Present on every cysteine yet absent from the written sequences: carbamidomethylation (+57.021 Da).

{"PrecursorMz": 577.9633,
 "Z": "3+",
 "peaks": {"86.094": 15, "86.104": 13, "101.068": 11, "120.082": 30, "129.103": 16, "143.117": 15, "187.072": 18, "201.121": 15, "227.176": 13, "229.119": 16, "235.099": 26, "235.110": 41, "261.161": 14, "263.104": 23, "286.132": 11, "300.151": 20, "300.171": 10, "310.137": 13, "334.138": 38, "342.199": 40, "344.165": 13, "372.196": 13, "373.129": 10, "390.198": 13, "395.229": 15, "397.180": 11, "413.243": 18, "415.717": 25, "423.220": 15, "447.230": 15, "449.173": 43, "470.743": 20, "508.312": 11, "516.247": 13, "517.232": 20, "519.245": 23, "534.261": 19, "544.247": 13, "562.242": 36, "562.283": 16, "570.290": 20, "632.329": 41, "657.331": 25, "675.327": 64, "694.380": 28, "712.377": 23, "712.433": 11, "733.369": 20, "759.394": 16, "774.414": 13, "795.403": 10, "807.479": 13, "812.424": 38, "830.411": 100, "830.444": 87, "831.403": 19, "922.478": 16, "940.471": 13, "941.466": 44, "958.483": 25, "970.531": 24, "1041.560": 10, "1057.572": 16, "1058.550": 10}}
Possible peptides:
* DFADILVQPTLEENK, almost certain, 99%
Modifications: none
Formula: C77H122N18O27
Mass error: -2.7 ppm
Matched intensity: 56%
Measured neutral mass: 1730.868 Da
Assigned peaks:
mz,ion
830.41,y7
675.33,b6
941.47,y8-NH3
449.17,b4
235.11,a2
632.33,y5
334.14,b3
812.42,y7-H2O
562.24,b5
120.08,imm F
415.72,y7^2
657.33,b6-H2O
958.48,y8
263.10,b2
519.25,y4
470.74,y8-H2O^2
733.37,y6
187.07,int(AD)
229.12,int(DI)
1057.57,y9
129.10,y1-H2O
86.09,imm L/I
201.12,int(DI-CO)
261.16,y2
544.25,b5-H2O
940.47,y8-H2O
774.41,b7
227.18,int(IL)
390.20,y3

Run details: Sample source (organism): Homo sapiens. Sample details: strain: induced pluripotent stem cell line 606A1, passage 46; material: cell lysate. Proteins were proteolysed with trypsin. The spectra were recorded on TripleTOF 5600.